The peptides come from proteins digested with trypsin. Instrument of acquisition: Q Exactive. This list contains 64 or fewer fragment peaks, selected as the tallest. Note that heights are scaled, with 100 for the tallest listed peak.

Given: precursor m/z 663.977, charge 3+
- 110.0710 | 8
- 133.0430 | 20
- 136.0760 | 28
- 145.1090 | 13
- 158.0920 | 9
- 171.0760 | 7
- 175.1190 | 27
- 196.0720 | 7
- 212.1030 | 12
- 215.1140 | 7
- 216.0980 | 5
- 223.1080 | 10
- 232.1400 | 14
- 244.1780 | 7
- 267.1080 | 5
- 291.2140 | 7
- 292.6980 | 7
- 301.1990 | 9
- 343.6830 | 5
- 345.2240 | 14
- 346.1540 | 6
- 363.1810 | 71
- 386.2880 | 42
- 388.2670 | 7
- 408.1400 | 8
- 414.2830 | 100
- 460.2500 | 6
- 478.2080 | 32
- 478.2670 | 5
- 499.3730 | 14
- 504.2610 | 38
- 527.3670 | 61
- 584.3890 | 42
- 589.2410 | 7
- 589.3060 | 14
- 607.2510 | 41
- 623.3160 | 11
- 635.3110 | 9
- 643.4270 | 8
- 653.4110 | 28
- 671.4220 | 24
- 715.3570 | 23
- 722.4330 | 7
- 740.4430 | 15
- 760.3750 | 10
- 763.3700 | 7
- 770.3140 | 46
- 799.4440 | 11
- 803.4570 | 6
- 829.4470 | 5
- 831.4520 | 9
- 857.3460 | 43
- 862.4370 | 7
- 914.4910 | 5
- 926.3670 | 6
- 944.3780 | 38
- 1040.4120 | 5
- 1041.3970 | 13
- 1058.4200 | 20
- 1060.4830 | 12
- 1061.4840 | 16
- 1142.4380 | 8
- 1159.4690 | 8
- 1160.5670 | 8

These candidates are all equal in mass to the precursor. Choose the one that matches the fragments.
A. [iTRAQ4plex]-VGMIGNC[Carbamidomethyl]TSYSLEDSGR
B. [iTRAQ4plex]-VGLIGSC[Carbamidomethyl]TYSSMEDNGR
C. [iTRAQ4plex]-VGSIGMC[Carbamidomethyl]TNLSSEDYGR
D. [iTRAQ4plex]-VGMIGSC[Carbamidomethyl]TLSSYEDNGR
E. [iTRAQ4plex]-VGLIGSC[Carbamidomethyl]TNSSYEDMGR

E fits best.

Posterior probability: 99%
Interpreted peaks: y1+ (175.1190), y2+ (232.1400), y3+ (363.1810), y4+ (478.2080), y5+ (607.2510), y6+ (770.3140), y7+ (857.3460), y8+ (944.3780), y9+ (1058.4200), y10+ (1159.4690), b1+ (244.1780), b2+ (301.1990), b3+ (414.2830), b4+ (527.3670), b5+ (584.3890), b6+ (671.4220), b7+ (831.4520), y1-NH3+ (158.0920), y2-NH3+ (215.1140), y3-NH3+ (346.1540), y5-H2O+ (589.2410), y8-H2O+ (926.3670), y9-H2O+ (1040.4120), y9-NH3+ (1041.3970), y10-NH3+ (1142.4380), b6-H2O+ (653.4110), b8-H2O+ (914.4910), a3+ (386.2880), a4+ (499.3730), a6+ (643.4270), a7+ (803.4570), internal-TN (216.0980), internal-YED (408.1400), imm C(cam) (133.0430), imm Y (136.0760), whole tag (145.1090)